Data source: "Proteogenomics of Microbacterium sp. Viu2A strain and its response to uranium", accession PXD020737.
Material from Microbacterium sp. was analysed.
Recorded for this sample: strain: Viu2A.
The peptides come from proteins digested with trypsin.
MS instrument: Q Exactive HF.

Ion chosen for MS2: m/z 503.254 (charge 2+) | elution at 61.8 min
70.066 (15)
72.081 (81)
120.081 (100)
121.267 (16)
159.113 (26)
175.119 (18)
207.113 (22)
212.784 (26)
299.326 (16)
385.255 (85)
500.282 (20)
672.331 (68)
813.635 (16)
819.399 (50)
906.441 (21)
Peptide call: VSFGDDPLR, 99%
Mods: none | Elemental formula: C44H68N12O15 | Share of listed intensity explained: 80% | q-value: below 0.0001
Peak identities:
y1	175.12
y3	385.26
y4	500.28
y6	672.33
y7	819.40
a2	159.11
imm(P)	70.07
imm(V)	72.08
imm(F)	120.08